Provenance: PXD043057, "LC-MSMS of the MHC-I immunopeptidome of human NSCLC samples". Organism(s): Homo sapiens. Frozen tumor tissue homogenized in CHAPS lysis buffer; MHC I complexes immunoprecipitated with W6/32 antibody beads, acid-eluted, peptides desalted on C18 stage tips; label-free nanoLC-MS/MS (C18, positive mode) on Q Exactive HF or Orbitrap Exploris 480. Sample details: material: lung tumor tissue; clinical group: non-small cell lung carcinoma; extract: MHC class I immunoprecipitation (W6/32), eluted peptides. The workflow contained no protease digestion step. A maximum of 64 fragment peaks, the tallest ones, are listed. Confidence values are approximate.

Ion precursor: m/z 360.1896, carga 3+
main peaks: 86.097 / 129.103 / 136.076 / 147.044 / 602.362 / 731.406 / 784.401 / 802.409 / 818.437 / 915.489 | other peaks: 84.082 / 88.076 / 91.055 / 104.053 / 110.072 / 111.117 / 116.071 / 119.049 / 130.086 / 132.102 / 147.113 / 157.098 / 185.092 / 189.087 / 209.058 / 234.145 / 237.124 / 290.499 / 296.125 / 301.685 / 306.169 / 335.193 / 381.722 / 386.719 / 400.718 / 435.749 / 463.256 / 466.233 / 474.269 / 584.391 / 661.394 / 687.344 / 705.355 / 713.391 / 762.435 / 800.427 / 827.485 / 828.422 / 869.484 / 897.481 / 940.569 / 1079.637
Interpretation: YPSEKRGEL (almost certain, 99%)
Mods: none
Precursor error: +1.4 ppm
Cleavages seen: 6 of 8
From protein: Eukaryotic elongation factor 2 kinase (EEF2K, O00418)
Protein's organism: Homo sapiens
Order taken from the database: R6-E8
Matched peaks:
- 84.082: Imm-K-NH3
- 86.097: Imm-L/I
- 132.102: y1
- 136.076: Imm-Y
- 157.098: int. PS-CO
- 185.092: int. PS
- 301.685: y5 2+
- 400.718: y7-H2O 2+
- 474.269: y4
- 602.362: y5
- 713.391: y6-H2O
- 731.406: y6
- 800.427: y7-H2O
- 818.437: y7
- 897.481: y8-H2O
- 915.489: y8